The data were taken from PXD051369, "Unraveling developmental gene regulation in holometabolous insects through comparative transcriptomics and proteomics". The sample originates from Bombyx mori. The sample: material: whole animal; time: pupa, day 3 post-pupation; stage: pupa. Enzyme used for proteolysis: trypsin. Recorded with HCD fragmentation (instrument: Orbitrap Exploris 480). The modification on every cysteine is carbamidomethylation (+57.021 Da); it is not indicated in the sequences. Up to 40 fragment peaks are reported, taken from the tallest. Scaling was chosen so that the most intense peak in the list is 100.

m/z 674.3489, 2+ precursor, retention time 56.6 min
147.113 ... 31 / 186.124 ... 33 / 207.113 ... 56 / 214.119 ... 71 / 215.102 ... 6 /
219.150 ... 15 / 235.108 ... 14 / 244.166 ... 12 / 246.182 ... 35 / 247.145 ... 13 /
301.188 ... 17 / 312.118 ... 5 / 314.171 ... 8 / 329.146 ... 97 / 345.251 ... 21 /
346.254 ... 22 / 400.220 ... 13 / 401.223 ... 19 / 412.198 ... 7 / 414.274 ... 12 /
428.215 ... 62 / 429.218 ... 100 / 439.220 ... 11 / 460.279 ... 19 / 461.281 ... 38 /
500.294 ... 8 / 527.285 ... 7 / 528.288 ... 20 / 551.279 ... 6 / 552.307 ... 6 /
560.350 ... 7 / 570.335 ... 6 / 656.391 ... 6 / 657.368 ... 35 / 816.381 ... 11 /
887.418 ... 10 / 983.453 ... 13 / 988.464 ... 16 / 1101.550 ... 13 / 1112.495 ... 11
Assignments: 816.381: y7, 887.418: y8, 988.464: y9, 1101.550: y10, 551.279: y10++, 247.145: b2, 461.281: b4, 219.150: a2
Putative peptide: FVLTAGHCLSSR (90%)
Molecular formula: C58H94N18O17S | Calculated monoisotopic mass: 1346.6765 Da | Share of listed intensity explained: 13% | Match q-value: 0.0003 | Protein: Serine protease HP21 (F5BZV1) | Residues whose order the peaks leave open: F1-V2, G6-R12
Probably co-isolated: AYEGENMLYEK [z=2] - 147.113: y1, 235.108: b2, 439.220: y3, 552.307: y4, 983.453: y8, 1112.495: y9